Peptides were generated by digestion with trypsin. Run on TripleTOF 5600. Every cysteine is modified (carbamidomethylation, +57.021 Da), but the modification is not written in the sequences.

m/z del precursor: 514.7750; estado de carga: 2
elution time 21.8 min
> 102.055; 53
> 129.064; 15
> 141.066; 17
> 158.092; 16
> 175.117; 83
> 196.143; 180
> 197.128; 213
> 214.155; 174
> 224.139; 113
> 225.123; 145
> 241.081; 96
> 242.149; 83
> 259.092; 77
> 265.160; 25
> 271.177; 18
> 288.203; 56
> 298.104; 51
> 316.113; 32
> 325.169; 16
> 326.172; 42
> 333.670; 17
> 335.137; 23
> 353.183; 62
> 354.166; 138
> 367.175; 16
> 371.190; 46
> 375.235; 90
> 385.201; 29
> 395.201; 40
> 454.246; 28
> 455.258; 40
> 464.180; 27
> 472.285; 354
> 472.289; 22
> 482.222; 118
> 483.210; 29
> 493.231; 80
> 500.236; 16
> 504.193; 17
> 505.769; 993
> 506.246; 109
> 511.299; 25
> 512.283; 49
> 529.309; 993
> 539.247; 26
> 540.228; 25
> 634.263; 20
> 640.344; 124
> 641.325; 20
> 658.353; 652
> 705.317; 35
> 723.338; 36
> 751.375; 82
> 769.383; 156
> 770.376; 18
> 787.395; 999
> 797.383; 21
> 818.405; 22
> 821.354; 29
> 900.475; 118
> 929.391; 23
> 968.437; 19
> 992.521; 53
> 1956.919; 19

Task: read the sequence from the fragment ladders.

Charge 2+ and m/z 514.7750 put the neutral mass of the precursor at 1027.535 Da.

y ladder, read from the C-terminal end, beginning with water plus a proton (19.018):
y1 175.117: +156.099 = R
y2 288.203: +113.086 = L/I
y3 375.235: +87.032 = S
y4 472.289: +97.054 = P
y5 529.309: +57.020 = G
y6 658.353: +129.044 = E
y7 787.395: +129.042 = E
y8 900.475: +113.080 = L/I
From the end of the y ladder to the whole peptide (MH+): 128.07 = Q

b-ion ladder, read starting at the N-terminus, from a single proton (1.007):
b2 242.149: +241.142 = a gap consistent with L/I + Q
b3 371.190: +129.041 = E
b4 500.236: +129.046 = E

The matching peptide is QLEEGPSIR; 1027.530 Da is its calculated mass. The mass differences alone cannot distinguish L from I.

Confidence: 99%
Ion assignments:
102.055 imm E
158.092 y1-NH3
175.117 y1
214.155 a2
224.139 b2-H2O
225.123 b2-NH3
241.081 internal-EE-H2O
242.149 b2
259.092 internal-EE
265.160 y5++
271.177 y2-NH3
288.203 y2
298.104 internal-EEG-H2O
316.113 internal-EEG
353.183 b3-H2O
354.166 b3-NH3
371.190 b3
375.235 y3
385.201 y7-H2O++
455.258 y4-NH3
472.289 y4
482.222 b4-H2O
483.210 b4-NH3
500.236 b4
505.769 parent-H2O++
511.299 y5-H2O
512.283 y5-NH3
529.309 y5
539.247 b5-H2O
540.228 b5-NH3
640.344 y6-H2O
641.325 y6-NH3
658.353 y6
723.338 b7-H2O
769.383 y7-H2O
770.376 y7-NH3
787.395 y7
900.475 y8